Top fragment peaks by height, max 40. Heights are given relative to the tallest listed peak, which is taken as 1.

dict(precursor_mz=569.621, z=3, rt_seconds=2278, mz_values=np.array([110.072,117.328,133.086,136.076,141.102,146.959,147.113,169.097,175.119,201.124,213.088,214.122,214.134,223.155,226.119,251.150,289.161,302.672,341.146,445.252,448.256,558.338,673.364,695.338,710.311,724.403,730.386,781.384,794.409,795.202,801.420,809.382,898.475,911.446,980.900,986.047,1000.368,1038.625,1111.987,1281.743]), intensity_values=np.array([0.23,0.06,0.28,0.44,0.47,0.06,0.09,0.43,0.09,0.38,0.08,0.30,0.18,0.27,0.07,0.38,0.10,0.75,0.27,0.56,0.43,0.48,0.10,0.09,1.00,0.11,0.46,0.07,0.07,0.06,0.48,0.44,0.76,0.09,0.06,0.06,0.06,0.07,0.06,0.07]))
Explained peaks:
- y1 +R, 175.119
- y3 +GG, 289.161
- y5 +GV, 445.252
- y6 +I, 558.338
- y7 +D, 673.364
- y8 +G, 730.386
- y9 +A, 801.420
- y10 +P, 898.475
- internal-PA-CO, 141.102
- internal-PA, 169.097
- internal-PD, 213.088
- internal-PAG, 226.119
- internal-PAGD, 341.146
Candidate: [Gln->pyro-Glu]-QIGPDTDVPAGDIGVGGR, probability 99%
Modified residues: cyclisation to pyroglutamate on the N-terminus | Bonds covered: 8 of 17 | Residues whose order the peaks leave open: Q1-V8, G14-V15

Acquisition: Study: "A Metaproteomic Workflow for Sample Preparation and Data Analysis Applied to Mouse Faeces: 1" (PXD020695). Experimental condition: organism: mouse gut metagenome; material: faeces. Digestion of the proteins employed trypsin. The mass spectrometer used was Q Exactive HF, with HCD as the fragmentation method.